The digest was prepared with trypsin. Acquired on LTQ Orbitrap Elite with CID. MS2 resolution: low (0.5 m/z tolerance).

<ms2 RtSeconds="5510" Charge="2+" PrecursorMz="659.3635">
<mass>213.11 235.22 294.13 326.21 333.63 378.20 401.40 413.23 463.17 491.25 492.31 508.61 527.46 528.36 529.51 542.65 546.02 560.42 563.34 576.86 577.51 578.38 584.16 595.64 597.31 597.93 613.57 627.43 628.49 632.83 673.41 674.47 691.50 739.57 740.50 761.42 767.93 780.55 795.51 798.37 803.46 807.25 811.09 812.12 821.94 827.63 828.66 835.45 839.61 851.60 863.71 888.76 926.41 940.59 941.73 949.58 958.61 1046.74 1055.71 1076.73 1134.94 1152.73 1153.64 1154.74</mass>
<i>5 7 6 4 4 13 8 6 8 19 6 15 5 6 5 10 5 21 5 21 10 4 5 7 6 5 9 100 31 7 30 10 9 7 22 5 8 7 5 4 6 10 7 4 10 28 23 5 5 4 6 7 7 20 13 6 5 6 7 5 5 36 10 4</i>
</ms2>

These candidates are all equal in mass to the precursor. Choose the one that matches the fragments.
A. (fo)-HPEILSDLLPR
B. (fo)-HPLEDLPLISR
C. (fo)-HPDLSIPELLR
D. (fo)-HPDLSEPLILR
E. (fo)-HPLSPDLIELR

C fits best. Match counts for b and y ions: 7 for A, 4 for B, 13 for C, 11 for D and 6 for E.

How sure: highly likely
Assigned peaks:
401.40	y3
627.43	y5
740.50	y6
827.63	y7
940.59	y8
1055.71	y9
528.36	y9^2
1152.73	y10
576.86	y10^2
378.20	b3
491.25	b4
691.50	b6
560.42	b5-H2O
673.41	b6-H2O
235.22	a2
492.31	b4 isotope
628.49	y5 isotope
674.47	b6-H2O isotope
941.73	y8 isotope
1153.64	y10 isotope